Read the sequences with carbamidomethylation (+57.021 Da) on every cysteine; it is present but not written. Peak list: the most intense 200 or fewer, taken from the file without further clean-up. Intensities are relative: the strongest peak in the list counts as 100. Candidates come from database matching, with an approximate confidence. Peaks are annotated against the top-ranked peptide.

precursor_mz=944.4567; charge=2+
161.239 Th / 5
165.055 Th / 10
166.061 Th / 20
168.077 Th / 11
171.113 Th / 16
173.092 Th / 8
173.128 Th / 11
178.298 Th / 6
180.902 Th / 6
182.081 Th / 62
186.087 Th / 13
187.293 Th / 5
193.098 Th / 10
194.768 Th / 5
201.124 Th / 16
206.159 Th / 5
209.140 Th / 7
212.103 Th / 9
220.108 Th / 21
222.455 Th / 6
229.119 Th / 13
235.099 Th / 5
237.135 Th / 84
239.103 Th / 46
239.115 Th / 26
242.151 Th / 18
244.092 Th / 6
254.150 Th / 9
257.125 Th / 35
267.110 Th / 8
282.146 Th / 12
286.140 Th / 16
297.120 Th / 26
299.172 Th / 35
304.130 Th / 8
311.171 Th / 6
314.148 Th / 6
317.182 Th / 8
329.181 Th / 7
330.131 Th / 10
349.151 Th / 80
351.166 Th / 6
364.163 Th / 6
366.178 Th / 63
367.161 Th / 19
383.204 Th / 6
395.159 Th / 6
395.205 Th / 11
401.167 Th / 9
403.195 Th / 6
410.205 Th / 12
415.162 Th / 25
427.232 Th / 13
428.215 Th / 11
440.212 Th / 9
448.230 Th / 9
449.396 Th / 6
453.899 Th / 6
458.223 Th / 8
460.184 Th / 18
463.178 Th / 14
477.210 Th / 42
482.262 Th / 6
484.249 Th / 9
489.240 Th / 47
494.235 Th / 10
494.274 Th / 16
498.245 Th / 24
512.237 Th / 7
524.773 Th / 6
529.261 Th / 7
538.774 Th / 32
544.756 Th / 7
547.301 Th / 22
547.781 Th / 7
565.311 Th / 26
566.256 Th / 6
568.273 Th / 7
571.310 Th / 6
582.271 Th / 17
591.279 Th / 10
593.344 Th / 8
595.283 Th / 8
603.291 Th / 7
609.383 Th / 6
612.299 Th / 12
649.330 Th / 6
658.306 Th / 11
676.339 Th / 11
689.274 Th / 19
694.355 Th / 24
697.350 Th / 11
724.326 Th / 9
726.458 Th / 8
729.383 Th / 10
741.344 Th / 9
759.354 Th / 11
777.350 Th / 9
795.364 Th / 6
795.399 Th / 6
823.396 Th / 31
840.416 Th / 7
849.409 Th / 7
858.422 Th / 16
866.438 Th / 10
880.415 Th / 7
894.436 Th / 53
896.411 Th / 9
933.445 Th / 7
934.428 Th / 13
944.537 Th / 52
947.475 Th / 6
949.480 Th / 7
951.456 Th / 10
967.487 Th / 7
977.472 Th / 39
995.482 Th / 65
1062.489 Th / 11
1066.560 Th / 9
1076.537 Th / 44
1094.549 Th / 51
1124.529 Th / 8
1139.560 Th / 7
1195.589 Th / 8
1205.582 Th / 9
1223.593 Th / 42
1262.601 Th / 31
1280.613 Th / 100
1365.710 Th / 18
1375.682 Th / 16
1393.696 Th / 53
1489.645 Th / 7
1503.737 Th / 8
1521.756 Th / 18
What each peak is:
- y1 +Y, 182.08
- y2 +G, 239.10
- y3 +Q, 367.16
- b2 +VH, 237.14
- b3 +E, 366.18
- b4 +K, 494.27
- b5 +A, 565.31
- b6 +E, 694.36
- b7 +E, 823.40
- b8 +A, 894.44
- b9 +T, 995.48
- b9++, 498.25
- b10 +V, 1094.55
- b10++, 547.78
- b11 +E, 1223.59
- b11++, 612.30
- b12 +G, 1280.61
- b13 +L, 1393.70
- b13++, 697.35
- b14 +Q, 1521.76
- y3-H2O, 349.15
- y4-H2O, 477.21
- y5-NH3, 591.28
- y7-NH3, 777.35
- b5-H2O, 547.30
- b6-H2O, 676.34
- b9-H2O, 977.47
- b9-H2O++, 489.24
- b10-H2O, 1076.54
- b10-H2O++, 538.77
- b11-H2O, 1205.58
- b11-H2O++, 603.29
- b12-H2O, 1262.60
- b13-H2O, 1375.68
- b14-H2O, 1503.74
- a2, 209.14
- a7, 795.40
- a8, 866.44
- a9, 967.49
- a10, 1066.56
- a13, 1365.71
- internal GL, 171.11
- internal AT, 173.09
- internal TV-CO, 173.13
- internal QG, 186.09
- internal TV, 201.12
- internal VE, 229.12
- internal HE-CO, 239.12
- internal LQ, 242.15
- internal QQ, 257.13
- internal HE, 267.11
- internal VEG, 286.14
- internal GLQ, 299.17
- internal EKA-H2O, 311.17
- internal QQG, 314.15
- internal EKA, 329.18
- internal AEE, 330.13
- internal HEK, 395.21
- internal AEEA, 401.17
- internal GLQQ, 427.23
- internal EGLQ, 428.22
- internal EKAE, 458.22
Putative peptide: VHEKAEEATVEGLQQGY
Match confidence: 99%
Elemental formula: C81H126N22O30
Explained intensity: 69%
Protein match: ATP-dependent RNA helicase (B0511.6, O61815)
Residues: 277-293
Observed mass: 1886.899 Da
Cleavage: one end was not made by the enzyme
Order not shown by the fragments: V1-H2

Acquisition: organism=Caenorhabditis elegans. The sample: strain: syp-4::ha(ie29); gfp::cosa-1(meIs8); genotype: HA-tagged SYP-4, GFP-tagged COSA-1; material: meiotic nuclei from germline; time: young adult (48 hours after L1); medium: peptone-enriched nematode growth medium with E. coli OP50; treatment: bait: anti-HA antibody (SYP-4::HA); extract: anti-HA immunoprecipitation, in-gel digestion. Digest: chymotrypsin.